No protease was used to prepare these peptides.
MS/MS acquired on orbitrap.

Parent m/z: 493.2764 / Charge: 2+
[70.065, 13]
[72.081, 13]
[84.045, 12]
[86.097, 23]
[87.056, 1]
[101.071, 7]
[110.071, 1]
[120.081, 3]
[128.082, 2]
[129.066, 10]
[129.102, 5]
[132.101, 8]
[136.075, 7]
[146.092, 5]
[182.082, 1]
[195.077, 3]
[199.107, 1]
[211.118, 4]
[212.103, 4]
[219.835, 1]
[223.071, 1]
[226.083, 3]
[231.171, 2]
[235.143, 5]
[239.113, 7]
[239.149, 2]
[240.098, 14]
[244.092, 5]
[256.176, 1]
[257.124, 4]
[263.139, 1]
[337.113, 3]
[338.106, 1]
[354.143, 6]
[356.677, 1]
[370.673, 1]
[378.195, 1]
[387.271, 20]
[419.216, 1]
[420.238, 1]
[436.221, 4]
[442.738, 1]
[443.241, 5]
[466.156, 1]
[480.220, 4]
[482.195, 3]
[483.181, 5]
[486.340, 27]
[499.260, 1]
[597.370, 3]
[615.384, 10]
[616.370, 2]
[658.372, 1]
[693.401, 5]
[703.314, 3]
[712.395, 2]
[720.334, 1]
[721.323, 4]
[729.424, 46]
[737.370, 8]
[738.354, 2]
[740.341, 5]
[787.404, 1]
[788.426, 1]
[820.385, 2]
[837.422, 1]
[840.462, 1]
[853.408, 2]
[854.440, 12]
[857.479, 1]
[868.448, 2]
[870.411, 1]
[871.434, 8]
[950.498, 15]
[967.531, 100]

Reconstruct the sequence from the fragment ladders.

A neutral mass of 984.538 Da follows from the precursor at m/z 493.2764 with charge 2+.

y series (read from the C-terminus; start 19.018, water plus a proton):
y1 132.101: +113.083 = L/I
y2 231.171: +99.070 = V
y3 387.271: +156.100 = R
y4 486.340: +99.069 = V
y5 615.384: +129.044 = E
y6 729.424: +114.040 = N
y7 857.479: +128.055 = Q
Going from the last y ion to the whole peptide (MH+): 128.07 = Q

The b ions, taken from the N-terminus, build up from a proton (1.007):
b2 257.124: +256.117 = maybe Q + Q
b 854.440: +597.316 = a stretch of undetermined residues
How far from the last b ion to MH+ minus water? 113.09 = L/I

The matching peptide is QQNEVRVL; 984.535 Da is its calculated mass. The ladders do not distinguish L from I.

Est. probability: 99%
Assignments:
m/z 132.10: y1
m/z 231.17: y2
m/z 387.27: y3
m/z 486.34: y4
m/z 615.38: y5
m/z 729.42: y6
m/z 857.48: y7
m/z 257.12: b2
m/z 378.20: b6++
m/z 854.44: b7
m/z 597.37: y5-H2O
m/z 712.40: y6-NH3
m/z 840.46: y7-NH3
m/z 420.24: y7-H2O++
m/z 239.11: b2-H2O
m/z 240.10: b2-NH3
m/z 354.14: b3-NH3
m/z 482.20: b4-H2O
m/z 483.18: b4-NH3
m/z 737.37: b6-H2O
m/z 738.35: b6-NH3
m/z 837.42: b7-NH3
m/z 419.22: b7-NH3++
m/z 101.07: a1
m/z 226.08: internal NE-H2O
m/z 244.09: internal NE
m/z 256.18: internal VR
m/z 499.26: internal NEVR
m/z 72.08: immonium V
m/z 84.05: immonium E-H2O
m/z 86.10: immonium L/I
m/z 87.06: immonium N